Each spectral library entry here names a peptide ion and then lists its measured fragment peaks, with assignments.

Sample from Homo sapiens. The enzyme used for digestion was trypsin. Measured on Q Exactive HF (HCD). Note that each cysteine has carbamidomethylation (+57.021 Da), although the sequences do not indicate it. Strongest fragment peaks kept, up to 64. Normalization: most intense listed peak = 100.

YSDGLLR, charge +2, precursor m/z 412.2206
60.045 | 2 "immonium S"
70.066 | 21
72.082 | 15
74.061 | 12
84.045 | 6
84.081 | 14
86.097 | 36 "immonium L/I"
87.056 | 3
88.040 | 3 "immonium D"
101.072 | 4
102.055 | 4
110.072 | 12
119.050 | 2
120.081 | 15
129.102 | 15
130.087 | 7
136.076 | 100 "immonium Y"
143.118 | 2
147.113 | 13
158.092 | 2 "y1-NH3"
159.092 | 2
175.119 | 14 "y1"
178.086 | 6
183.149 | 5
187.144 | 37
197.129 | 4
205.098 | 2
207.113 | 2
209.140 | 2
215.139 | 8
221.128 | 4
223.108 | 18 "a2"
226.155 | 5
237.135 | 5
244.166 | 16
250.119 | 4
251.103 | 6 "b2"
267.110 | 7
271.179 | 4 "y2-NH3"
272.173 | 3
286.139 | 3 "int. DGL"
288.203 | 5 "y2"
343.237 | 3
361.714 | 4
366.178 | 15
380.195 | 2
394.702 | 2
401.289 | 2 "y3"
403.230 | 2
446.260 | 4
458.310 | 25 "y4"
479.262 | 3
480.294 | 2
481.239 | 3
545.333 | 3
573.337 | 21 "y5"
580.312 | 3
581.323 | 2
591.326 | 2
609.335 | 9
614.315 | 4
642.356 | 3 "y6-H2O"
660.369 | 30 "y6"
670.354 | 2
Reliability: near certain, 99%

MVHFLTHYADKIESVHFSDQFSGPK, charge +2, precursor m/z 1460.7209
368.176 | 39 "b3"
388.219 | 21 "y4"
515.245 | 34 "b4"
535.288 | 18 "y5"
628.328 | 31 "b5"
646.323 | 16 "y6-NH3"
663.346 | 53 "y6"
711.366 | 20 "b6-H2O"
729.375 | 27 "b6"
778.375 | 10 "y7"
848.417 | 20 "b7-H2O"
865.404 | 34 "y8"
866.422 | 38 "b7"
1001.514 | 10
1012.477 | 38 "y9"
1029.497 | 32 "b8"
1100.533 | 20 "b9"
1149.536 | 57 "y10"
1204.097 | 15
1215.565 | 54 "b10"
1267.611 | 14
1277.627 | 31
1302.125 | 13 "b22-NH3(2+)"
1311.130 | 15
1335.636 | 29 "y12"
1336.634 | 30 "y23-H2O(2+)"
1339.628 | 22
1343.651 | 16 "b11"
1344.664 | 18 "b11 13C"
1346.153 | 47
1397.167 | 25
1438.748 | 14 "b12-H2O"
1439.719 | 26 "b12-NH3"
1443.200 | 20
1452.205 | 100 "precursor-NH3(2+)"
1464.674 | 23 "y13"
1465.681 | 32 "y13 13C"
1577.755 | 19 "y14"
1578.764 | 23 "y14 13C"
1585.798 | 17 "b13"
1586.793 | 24 "b13 13C"
1705.859 | 41 "y15"
1706.857 | 66 "y15 13C"
1754.878 | 14 "b15-NH3"
1771.912 | 18 "b15"
1772.890 | 32
1773.870 | 17
1820.918 | 12
1821.890 | 23
1822.866 | 12
1891.946 | 30 "y17"
1892.927 | 49
1893.904 | 25
1908.972 | 11 "b16"
1909.945 | 25
2055.007 | 18 "y18"
2056.000 | 60 "b17"
2192.046 | 15 "y19"
2193.048 | 46
2258.084 | 12 "b19"
2259.077 | 49
2293.098 | 14 "y20"
2294.097 | 46
2407.189 | 18
Reliability: near certain, 99%

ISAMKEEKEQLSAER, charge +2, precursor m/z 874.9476
129.103 | 32
147.113 | 3
175.119 | 33 "y1"
183.113 | 8 "b2-H2O"
201.123 | 6 "b2"
254.150 | 33 "b3-H2O"
260.143 | 10 "int. MK"
272.161 | 26 "b3"
303.414 | 5
304.161 | 4 "y2"
319.175 | 3
327.203 | 11
375.203 | 12 "y3"
403.203 | 10 "b4"
462.229 | 20 "y4"
506.261 | 7
531.300 | 5 "b5"
575.314 | 10 "y5"
600.796 | 4 "y10-H2O(2+)"
609.801 | 3 "y10(2+)"
615.258 | 11
642.326 | 8 "b6-H2O"
660.341 | 22 "b6"
664.838 | 3 "y11-H2O(2+)"
673.849 | 32 "y11(2+)"
703.376 | 23 "y6"
705.815 | 6
728.346 | 5
735.820 | 3
739.370 | 34 "y12(2+)"
740.345 | 5
758.741 | 3
758.905 | 3
774.890 | 39 "y13(2+)"
789.383 | 15 "b7"
805.486 | 3
809.404 | 5 "y14-H2O(2+)"
811.433 | 9
814.400 | 4 "y7-H2O"
818.407 | 52 "y14(2+)"
832.414 | 37 "y7"
845.435 | 3
856.425 | 11
856.943 | 4
857.451 | 13
857.923 | 4
858.418 | 7
865.942 | 45 "precursor-H2O(2+)"
917.481 | 6 "b8"
960.513 | 37 "y8"
1028.510 | 7 "b9-H2O"
1046.522 | 7 "b9"
1071.540 | 5 "y9-H2O"
1089.554 | 55 "y9"
1174.579 | 8 "b10"
1200.591 | 9 "y10-H2O"
1218.598 | 100 "y10"
1287.670 | 8 "b11"
1346.693 | 43 "y11"
1477.734 | 7 "y12"
1548.767 | 5 "y13"
1549.749 | 3
1574.783 | 9 "b14"
1575.766 | 5
Reliability: near certain, 99%